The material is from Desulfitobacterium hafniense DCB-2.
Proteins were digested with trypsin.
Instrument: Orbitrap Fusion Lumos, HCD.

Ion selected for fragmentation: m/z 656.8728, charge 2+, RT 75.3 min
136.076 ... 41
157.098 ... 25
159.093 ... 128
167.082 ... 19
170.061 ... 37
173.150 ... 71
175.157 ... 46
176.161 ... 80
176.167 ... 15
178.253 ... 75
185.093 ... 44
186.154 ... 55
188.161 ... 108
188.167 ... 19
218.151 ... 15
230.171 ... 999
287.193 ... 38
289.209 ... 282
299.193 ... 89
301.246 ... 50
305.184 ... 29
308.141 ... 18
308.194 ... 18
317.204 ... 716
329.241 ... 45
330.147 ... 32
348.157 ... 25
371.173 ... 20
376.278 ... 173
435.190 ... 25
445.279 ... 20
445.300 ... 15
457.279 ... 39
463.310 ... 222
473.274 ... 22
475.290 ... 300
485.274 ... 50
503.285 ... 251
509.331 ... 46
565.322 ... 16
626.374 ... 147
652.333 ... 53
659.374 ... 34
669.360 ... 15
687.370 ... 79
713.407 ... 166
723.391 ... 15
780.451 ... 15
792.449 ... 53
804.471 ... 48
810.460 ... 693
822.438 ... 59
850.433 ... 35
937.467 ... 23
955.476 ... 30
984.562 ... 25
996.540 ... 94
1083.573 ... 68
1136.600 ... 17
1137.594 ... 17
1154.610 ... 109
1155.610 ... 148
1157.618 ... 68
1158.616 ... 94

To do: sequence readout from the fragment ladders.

The neutral mass is 1311.731 Da for the 2+ precursor at m/z 656.8728.

y-ion ladder, read starting at the C-terminus, from H2O plus a proton (19.018):
y1 376.278: +357.260 = K(+229.16)
y2 463.310: +87.032 = S
y3 626.374: +163.064 = Y
y4 713.407: +87.033 = S
y5 810.460: +97.053 = P
y6 996.540: +186.080 = W
Remainder from the last y ion to MH+: 316.20 = S with the terminal +229.16

b ladder as read from the N-terminus, with a proton (1.007) as the base:
b1 317.204: +316.197 = S with the terminal +229.16
b2 503.285: +186.081 = W
b4 687.370: +184.085 = possibly P + S (order not shown)
b5 850.433: +163.063 = Y
b6 937.467: +87.034 = S
What remains between the final b ion and the whole peptide (MH+, less water)? 357.26 = K(+229.16)

It matches [+229.1629]-SWPSYSK[+229.1629], which is 1311.723 Da by calculation.

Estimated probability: 99%
Assigned peaks:
  230.171 cleaved tag
  317.204 b1
  810.460 y5
  475.290 a2
  289.209 a1
  503.285 b2
  463.310 y2
  376.278 y1
  713.407 y4
  626.374 y3
  159.093 imm(W)
  996.540 y6
  687.370 b4
  822.438 a5
  792.449 y5-H2O
  485.274 b2-H2O
  185.093 internal PS
  136.076 imm(Y)
  850.433 b5
  659.374 a4
  330.147 internal PSY-H2O
  348.157 internal PSY
  157.098 internal PS-CO
  435.190 internal PSYS
  937.467 b6
  371.173 internal WPS
  167.082 internal PS-H2O
  445.300 y2-H2O
  669.360 b4-H2O